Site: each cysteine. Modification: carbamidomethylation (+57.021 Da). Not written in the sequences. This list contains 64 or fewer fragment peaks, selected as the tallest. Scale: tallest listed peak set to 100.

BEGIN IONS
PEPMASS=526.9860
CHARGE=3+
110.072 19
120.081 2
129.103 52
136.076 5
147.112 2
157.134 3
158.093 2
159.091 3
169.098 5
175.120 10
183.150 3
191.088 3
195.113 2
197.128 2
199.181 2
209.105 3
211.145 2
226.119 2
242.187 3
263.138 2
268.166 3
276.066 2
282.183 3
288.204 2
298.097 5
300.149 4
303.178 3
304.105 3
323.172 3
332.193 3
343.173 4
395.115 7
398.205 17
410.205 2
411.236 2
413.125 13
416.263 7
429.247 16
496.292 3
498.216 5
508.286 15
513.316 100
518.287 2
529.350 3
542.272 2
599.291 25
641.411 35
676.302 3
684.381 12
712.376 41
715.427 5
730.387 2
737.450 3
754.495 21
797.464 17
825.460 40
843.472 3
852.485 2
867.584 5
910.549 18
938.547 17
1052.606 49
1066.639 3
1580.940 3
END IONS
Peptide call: RADAAGGLLIKPLAGR (very high)
Mods: none
Theoretical neutral mass: 1577.9366 Da
Error: -0.2 ppm
Bonds covered: 10 of 15
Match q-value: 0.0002
From protein: Mycothiol-dependent maleylpyruvate isomerase metal-binding domain-containing protein (SRIMR7_30865, A0ABY3Z9X1)
Position in protein: 45-60
Residues the ladder does not order: R1-D3, A4-G6, A14-G15
Peak identities: y5+ (513.316), b8+ (712.376), b9+ (825.460), y6+ (641.411), b7+ (599.291), y7+ (754.495), a10+ (910.549), b10+ (938.547), a9+ (797.464), a8+ (684.381), y1+ (175.120), y4+ (416.263), y8+ (867.584), b7++ (300.149), b3+ (343.173), internal-IK (242.187), internal-PLA (282.183), y3+ (303.178), y5-NH3+ (496.292), internal-PL-CO (183.150), b11+ (1066.639), internal-PL (211.145), y1-NH3+ (158.093), b6+ (542.272)

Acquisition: Source species: Streptomyces rimosus subsp. rimosus. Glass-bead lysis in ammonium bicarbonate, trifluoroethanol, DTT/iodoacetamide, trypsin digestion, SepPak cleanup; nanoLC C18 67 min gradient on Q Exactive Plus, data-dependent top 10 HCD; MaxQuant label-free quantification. Sample details: material: cells. Digestion was done with trypsin. Charge deconvolution was applied to those fragments whose charge was readable.